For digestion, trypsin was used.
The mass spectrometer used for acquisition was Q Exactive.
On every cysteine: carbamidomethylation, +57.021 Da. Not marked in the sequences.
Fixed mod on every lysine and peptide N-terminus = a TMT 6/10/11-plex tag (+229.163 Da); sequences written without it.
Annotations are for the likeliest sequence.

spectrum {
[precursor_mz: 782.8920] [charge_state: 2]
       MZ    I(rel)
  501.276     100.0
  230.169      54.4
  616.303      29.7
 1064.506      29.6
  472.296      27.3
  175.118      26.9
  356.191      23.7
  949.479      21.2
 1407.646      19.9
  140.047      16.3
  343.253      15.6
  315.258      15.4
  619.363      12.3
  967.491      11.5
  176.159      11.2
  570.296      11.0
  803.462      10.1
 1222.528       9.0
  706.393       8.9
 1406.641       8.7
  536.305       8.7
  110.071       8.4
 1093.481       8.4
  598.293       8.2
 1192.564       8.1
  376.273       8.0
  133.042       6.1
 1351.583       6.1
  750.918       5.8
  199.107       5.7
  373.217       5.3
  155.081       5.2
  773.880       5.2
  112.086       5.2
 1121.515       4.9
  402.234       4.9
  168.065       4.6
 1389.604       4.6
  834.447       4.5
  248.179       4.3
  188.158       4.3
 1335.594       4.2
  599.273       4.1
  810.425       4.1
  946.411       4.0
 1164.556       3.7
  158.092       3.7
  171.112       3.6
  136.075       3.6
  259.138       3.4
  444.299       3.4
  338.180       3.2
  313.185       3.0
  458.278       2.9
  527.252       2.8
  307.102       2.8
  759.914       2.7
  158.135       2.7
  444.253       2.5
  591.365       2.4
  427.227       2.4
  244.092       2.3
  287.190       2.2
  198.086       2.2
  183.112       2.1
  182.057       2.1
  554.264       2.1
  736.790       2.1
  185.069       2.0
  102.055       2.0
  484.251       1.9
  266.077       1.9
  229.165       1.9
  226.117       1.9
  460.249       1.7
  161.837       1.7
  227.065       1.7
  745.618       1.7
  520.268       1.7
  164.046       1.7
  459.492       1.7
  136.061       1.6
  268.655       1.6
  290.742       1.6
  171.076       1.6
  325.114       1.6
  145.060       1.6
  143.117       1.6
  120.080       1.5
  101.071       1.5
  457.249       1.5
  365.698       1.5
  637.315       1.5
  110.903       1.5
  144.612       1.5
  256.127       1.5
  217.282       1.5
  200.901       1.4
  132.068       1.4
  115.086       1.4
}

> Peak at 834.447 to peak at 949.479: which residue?
The gap comes to 115.032. The residue that fits is aspartate (D), residue mass 115.027.

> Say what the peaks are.
y1 = 175.118 | y3 = 373.217 | y4 = 444.253 | y5 = 501.276 | y6 = 616.303 | y9 = 946.411 | y10 = 1093.481 | y11 = 1222.528 | b1 = 343.253 | b2 = 472.296 | b3 = 619.363 | b4 = 706.393 | b5 = 834.447 | b6 = 949.479 | b7 = 1064.506 | b8 = 1121.515 | b9 = 1192.564 | y1-NH3 = 158.092 | y2-NH3 = 259.138 | y3-NH3 = 356.191 | y4-NH3 = 427.227 | y5-NH3 = 484.251 | y6-H2O = 598.293 | y6-NH3 = 599.273 | a1 = 315.258 | a2 = 444.299 | a3 = 591.365 | p-H2O++ = 773.880 | internal PT-CO = 171.112 | internal PT = 199.107 | internal GAP = 226.117 | internal QD = 244.092 | imm(Q) = 101.071 | imm(E) = 102.055 | imm(R-NH3) = 112.086 | imm(F) = 120.080 | whole tag = 230.169

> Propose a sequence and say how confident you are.
IEFSQDDGAPTR (99%)